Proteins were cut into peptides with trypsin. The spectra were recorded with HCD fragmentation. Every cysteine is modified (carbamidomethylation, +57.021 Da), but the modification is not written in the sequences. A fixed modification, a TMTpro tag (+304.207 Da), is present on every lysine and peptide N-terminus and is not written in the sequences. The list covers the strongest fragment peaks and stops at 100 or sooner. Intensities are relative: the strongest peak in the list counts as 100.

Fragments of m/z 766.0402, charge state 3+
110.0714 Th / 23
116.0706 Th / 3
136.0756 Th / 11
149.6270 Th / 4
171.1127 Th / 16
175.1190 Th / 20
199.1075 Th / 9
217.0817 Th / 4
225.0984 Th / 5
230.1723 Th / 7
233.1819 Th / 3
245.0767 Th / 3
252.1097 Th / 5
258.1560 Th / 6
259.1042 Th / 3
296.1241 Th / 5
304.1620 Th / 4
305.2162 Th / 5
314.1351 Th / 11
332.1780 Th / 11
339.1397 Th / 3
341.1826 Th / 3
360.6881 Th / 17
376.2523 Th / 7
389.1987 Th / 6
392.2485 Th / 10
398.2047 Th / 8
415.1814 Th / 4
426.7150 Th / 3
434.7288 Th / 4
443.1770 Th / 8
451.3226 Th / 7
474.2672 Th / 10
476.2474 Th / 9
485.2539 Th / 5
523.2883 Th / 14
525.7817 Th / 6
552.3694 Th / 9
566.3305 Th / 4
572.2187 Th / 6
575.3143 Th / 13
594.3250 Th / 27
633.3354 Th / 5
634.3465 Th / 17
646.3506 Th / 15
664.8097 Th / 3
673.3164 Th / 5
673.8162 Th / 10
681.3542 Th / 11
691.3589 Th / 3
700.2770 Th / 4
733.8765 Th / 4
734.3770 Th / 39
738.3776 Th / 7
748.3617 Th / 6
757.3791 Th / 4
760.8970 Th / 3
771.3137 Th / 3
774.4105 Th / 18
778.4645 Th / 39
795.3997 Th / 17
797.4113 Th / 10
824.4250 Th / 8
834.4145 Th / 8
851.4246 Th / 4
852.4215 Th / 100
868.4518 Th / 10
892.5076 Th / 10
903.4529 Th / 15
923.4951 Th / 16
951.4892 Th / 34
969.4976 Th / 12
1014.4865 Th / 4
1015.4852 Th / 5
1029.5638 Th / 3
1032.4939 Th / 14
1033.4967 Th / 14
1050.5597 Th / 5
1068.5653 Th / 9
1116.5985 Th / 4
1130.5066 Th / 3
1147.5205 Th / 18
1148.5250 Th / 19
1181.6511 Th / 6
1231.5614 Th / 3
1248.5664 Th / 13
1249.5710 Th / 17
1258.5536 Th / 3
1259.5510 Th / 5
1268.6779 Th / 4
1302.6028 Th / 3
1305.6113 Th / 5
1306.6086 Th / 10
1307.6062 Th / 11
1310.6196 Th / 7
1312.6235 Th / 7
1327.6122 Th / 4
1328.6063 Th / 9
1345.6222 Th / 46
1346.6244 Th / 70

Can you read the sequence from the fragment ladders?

The precursor has m/z 766.0402 and charge 3+, which gives a neutral mass of 2295.099 Da.

Here is the y series, read from the C-terminus and starting from water plus a proton (19.018):
y1 175.1190: +156.1012 = R
y2 304.1620: +129.0430 = E
y4 474.2672: +170.1052 = a gap consistent with A + V, or G + L/I
y5 575.3143: +101.0471 = T
y6 646.3506: +71.0363 = A
y7 774.4105: +128.0599 = Q
y8 903.4529: +129.0424 = E
y9 1032.4939: +129.0410 = E
y10 1147.5205: +115.0266 = D
y11 1248.5664: +101.0459 = T
y12 1345.6222: +97.0558 = P
Step from the final y ion to the whole peptide (MH+): 950.48 = unidentified residues

b series, reading in from the N-terminus, initial value a proton (1.007):
b1 392.2485: +391.2412 = S with the terminal +304.21
b2 523.2883: +131.0398 = M
b3 594.3250: +71.0367 = A
b4 681.3542: +87.0292 = S
b5 738.3776: +57.0234 = G
b6 795.3997: +57.0221 = G
b7 852.4215: +57.0218 = G
b8 951.4892: +99.0677 = V

The steps fix SMASGGGVPTDEEQAT[170.1052 Da]ER, where a mass stands for residues that they leave open.

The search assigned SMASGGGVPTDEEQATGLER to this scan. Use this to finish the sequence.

170.1052 = GL (calculated 170.106)
Peptide mass: 2295.097 Da (calculated).

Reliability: confident, 99%
Assigned peaks: 171.1127 (int. GL); 175.1190 (y1); 199.1075 (int. PT); 217.0817 (int. TD); 245.0767 (int. DE); 259.1042 (int. SGGG); 296.1241 (int. PTD-H2O); 304.1620 (y2); 305.2162 (cleaved tag); 314.1351 (int. PTD); 392.2485 (b1); 443.1770 (int. PTDE); 474.2672 (y4); 523.2883 (b2); 566.3305 (a3); 572.2187 (int. PTDEE); 575.3143 (y5); 594.3250 (b3); 646.3506 (y6); 673.3164 (y12 2+); 681.3542 (b4); 700.2770 (int. PTDEEQ); 738.3776 (b5); 757.3791 (y7-NH3); 774.4105 (y7); 795.3997 (b6); 824.4250 (a7); 834.4145 (b7-H2O); 852.4215 (b7); 903.4529 (y8); 923.4951 (a8); 951.4892 (b8); 1014.4865 (y9-H2O); 1032.4939 (y9); 1033.4967 (y9 isotope); 1130.5066 (y10-NH3); 1147.5205 (y10); 1148.5250 (y10 isotope); 1248.5664 (y11); 1249.5710 (y11 isotope); 1327.6122 (y12-H2O); 1328.6063 (y12-NH3); 1345.6222 (y12); 1346.6244 (y12 isotope)